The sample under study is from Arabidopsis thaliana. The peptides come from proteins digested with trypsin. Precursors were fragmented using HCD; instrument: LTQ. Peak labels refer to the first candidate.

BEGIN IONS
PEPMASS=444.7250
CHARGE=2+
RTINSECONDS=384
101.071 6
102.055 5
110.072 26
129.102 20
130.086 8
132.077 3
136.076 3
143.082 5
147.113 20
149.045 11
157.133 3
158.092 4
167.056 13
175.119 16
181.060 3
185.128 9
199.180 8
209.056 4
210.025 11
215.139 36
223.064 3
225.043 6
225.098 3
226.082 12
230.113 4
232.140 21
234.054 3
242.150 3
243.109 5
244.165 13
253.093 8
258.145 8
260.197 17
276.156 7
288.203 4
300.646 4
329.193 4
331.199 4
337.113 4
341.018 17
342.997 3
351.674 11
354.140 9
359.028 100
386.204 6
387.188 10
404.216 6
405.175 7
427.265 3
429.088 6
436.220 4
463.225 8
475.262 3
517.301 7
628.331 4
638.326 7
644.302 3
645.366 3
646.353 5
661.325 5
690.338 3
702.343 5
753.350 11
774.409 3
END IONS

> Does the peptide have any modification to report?
Modifications to report: none.

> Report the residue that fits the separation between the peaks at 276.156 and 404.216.
The gap is 128.060, which matches glutamine (Q), residue mass 128.059.

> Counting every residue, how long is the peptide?
Peptide length = 7 residues.

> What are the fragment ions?
- 101.071: imm Q
- 102.055: a1
- 129.102: y1-18
- 130.086: y1-17
- 147.113: y1
- 226.082: b2-18
- 258.145: y2-18
- 276.156: y2
- 354.140: b3-18
- 386.204: y3-18
- 387.188: y3-17
- 404.216: y3
- 436.220: parent-17(2+)
- 517.301: y4
- 628.331: y5-17
- 645.366: y5

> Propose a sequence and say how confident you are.
ENQLQEK
Chance of being right: 99%
Other candidates: none

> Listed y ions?
y1, y2, y3, y4 and y5.

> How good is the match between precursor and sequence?
We calculate m/z 444.7247, so the error is +0.7 ppm.